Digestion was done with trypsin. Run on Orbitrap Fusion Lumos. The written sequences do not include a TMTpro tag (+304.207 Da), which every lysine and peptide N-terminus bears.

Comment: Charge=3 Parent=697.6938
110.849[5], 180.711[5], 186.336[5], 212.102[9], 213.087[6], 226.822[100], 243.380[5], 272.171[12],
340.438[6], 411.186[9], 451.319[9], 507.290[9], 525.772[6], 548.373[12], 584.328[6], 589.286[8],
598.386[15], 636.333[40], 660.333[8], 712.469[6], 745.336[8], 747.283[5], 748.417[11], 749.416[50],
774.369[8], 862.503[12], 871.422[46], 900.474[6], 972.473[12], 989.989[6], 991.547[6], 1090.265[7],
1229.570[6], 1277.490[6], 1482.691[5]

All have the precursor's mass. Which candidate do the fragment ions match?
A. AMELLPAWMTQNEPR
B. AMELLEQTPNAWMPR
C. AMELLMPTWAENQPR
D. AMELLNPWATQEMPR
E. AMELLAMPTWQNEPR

AMELLEQTPNAWMPR, listed as B. For the b and y ions, the match counts are 6 for A, 12 for B, 6 for C, 6 for D and 6 for E.

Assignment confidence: near certain
Fragment ions: 212.102 is int PN, 272.171 is y2, 507.290 is b2, 589.286 is y4, 636.333 is b3, 660.333 is y5, 749.416 is b4, 774.369 is y6, 862.503 is b5, 871.422 is y7, 972.473 is y8, 991.547 is b6, 1229.570 is y10